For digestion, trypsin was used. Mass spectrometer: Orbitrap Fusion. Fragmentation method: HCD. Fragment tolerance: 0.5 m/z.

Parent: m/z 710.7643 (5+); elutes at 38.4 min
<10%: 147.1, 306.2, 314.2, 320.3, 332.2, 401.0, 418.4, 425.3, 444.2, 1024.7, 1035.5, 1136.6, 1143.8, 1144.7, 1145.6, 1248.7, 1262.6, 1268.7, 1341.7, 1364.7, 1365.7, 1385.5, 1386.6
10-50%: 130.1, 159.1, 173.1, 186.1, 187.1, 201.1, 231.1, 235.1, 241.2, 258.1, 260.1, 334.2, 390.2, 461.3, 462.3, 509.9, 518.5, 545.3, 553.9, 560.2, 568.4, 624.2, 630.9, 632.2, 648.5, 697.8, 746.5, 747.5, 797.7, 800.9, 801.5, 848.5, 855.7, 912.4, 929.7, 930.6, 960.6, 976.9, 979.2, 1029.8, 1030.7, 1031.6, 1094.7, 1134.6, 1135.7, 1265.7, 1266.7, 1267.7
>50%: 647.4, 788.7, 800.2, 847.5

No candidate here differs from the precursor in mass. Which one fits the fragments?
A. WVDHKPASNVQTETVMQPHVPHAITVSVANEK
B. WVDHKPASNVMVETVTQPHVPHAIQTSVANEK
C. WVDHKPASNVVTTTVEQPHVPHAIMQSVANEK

A, namely WVDHKPASNVQTETVMQPHVPHAITVSVANEK. Matched b and y ions per candidate: 29 for A, 19 for B and 16 for C.

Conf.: secure
Annotated peaks:
mz,ion
800.2,y15(2+)
847.5,y8
647.4,y6
929.7,y17(2+)
258.1,a2
848.5,y8+i
1265.7,y12
1266.7,y12+i
746.5,y7
159.1,imm. W
461.3,y4
797.7,b14(2+)
1029.8,y19(2+)
518.5,b9(2+)
979.2,y18(2+)
912.4,b16(2+)
976.9,b17(2+)
960.6,y9
231.1,y4(2+)
1031.6,y10
1135.7,y21-H2O(2+) or b31(3+)
201.1,b3(2+)
390.2,y3
1134.6,b10
462.3,y4+i
147.1,y1
444.2,y4-NH3
1035.5,b9
1144.7,y21(2+)
1248.7,y12-NH3
1262.6,b11
1364.7,y13
1365.7,y13+i